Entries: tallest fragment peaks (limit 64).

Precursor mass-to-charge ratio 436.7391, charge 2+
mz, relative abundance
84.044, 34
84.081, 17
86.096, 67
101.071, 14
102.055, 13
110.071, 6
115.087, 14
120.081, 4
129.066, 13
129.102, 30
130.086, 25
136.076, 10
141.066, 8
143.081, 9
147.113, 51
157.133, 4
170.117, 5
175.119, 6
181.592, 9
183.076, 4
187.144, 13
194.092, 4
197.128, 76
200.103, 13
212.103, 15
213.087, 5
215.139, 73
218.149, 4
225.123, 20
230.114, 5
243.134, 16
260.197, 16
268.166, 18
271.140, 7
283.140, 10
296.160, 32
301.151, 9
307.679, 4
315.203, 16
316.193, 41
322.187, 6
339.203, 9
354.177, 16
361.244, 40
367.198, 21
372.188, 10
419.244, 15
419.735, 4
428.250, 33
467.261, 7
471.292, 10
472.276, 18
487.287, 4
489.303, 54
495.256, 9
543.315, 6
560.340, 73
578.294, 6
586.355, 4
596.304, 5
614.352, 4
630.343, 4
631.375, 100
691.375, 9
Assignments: y1 at 147.113; y2 at 218.149; y3 at 315.203; y6 at 630.343; b2 at 243.134; y1-H2O at 129.102; y1-NH3 at 130.086; b2-H2O at 225.123; a1 at 102.055; a2 at 215.139; int. VPA at 268.166; imm. E-H2O at 84.044; imm. K-NH3 at 84.081; imm. L/I at 86.096
Proposed peptide: ELDTVPAK 95%
Modified residues: none
Molecular formula: C38H65N9O14
Calculated monoisotopic mass: 871.4651 Da
Error: -1.7 ppm
Cleavages seen: 4 of 7
Source protein: SH3 and PX domain-containing protein 2A (SH3PXD2A, Q5TCZ1)
Location: 908-915
Protein's organism: Homo sapiens
Measured neutral mass: 871.464 Da

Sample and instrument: The sample was sourced from Homo sapiens. Sample details: material: sural nerve tissue, fresh frozen; extract: RIPA buffer then 8 M urea, Bullet Blender; dose: 10000 µg tissue. Enzyme: trypsin. For these measurements the instrument was Orbitrap Eclipse and fragmentation was done by HCD.